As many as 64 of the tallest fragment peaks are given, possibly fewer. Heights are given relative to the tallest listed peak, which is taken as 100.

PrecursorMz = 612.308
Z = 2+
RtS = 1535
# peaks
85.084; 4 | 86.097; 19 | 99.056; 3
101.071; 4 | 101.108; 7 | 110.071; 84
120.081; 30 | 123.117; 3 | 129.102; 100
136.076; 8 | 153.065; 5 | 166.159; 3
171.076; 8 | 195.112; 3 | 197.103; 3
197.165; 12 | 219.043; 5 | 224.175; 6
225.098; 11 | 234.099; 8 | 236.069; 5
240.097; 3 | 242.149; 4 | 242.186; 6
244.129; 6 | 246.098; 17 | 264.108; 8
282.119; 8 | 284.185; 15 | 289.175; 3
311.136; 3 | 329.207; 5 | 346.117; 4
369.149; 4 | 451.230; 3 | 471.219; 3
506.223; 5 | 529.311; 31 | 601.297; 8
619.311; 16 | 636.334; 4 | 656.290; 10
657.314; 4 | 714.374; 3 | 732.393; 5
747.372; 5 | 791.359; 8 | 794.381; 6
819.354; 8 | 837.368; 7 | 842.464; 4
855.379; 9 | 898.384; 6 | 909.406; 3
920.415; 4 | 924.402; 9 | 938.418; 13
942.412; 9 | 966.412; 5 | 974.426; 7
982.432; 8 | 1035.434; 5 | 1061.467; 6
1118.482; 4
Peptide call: KLFDDKLQNC (confidence 90%)
Mods: none; Calculated mass: 1222.6016 Da; Explained intensity: 19%; Backbone bonds with an ion: 3 of 9; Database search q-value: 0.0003; Protein match: Oxysterol-binding protein-related protein 9 (OSBPL9, Q96SU4); Stretches of unproven order: K1-L2, F3-D5, K6-Q8, N9-C10
Interpreted peaks: 236.069 is y2, 982.432 is y8, 242.186 is b2, 619.311 is b5, 219.043 is y2-NH3, 346.117 is y3-H2O, 224.175 is b2-H2O, 601.297 is b5-H2O, 842.464 is b7-H2O, 101.108 is a1, 86.097 is L/I immonium, 101.071 is Q immonium, 120.081 is F immonium

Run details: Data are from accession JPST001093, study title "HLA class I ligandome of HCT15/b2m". The sample was taken from Homo sapiens. Immunopeptidomics study profiling the HLA class I ligandome (peptides presented by HLA class I) of the colorectal cancer cell line HCT15 carrying beta-2-microglobulin (HCT15/b2m). HLA class I complexes were immunoprecipitated with the W6/32 antibody and the eluted peptides analysed by LC-MS/MS; a single run is deposited. No protease digestion was performed before the peptides were measured. Instrument used: Q Exactive.